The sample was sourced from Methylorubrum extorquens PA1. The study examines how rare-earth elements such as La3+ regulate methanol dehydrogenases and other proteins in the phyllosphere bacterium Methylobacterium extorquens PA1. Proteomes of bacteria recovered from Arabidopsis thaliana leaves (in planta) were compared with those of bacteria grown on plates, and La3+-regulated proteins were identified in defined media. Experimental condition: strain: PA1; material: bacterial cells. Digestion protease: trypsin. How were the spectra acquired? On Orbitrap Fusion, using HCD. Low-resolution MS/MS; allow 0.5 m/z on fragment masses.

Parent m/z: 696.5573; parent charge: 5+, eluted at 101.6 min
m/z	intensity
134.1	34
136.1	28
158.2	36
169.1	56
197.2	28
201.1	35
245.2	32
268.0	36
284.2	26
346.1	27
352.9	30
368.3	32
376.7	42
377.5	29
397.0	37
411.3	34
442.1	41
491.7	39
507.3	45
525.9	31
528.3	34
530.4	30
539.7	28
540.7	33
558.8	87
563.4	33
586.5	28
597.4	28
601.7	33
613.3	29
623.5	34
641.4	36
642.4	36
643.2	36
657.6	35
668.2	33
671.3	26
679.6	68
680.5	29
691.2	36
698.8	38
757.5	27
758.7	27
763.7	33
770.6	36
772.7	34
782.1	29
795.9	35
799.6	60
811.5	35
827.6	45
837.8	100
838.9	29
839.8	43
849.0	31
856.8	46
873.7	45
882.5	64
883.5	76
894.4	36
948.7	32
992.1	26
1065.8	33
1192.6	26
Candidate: RIEELIGAPVALLSTSPERDDTILMHNPFED
Confidence in the match: strong, 90%
Not ruled out: nothing close
Chemical formula: C152H244N40O51S; Precursor error: +1.5 ppm; Share of listed intensity explained: 13%; Bonds covered: 7 of 30; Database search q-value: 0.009; Observed mass: 3477.750 Da
Fragment matches:
882.5: b8+
507.3: y4+
641.4: b5+
811.5: b7+
134.1: y1+
528.3: b4+
613.3: a5+
539.7: b10++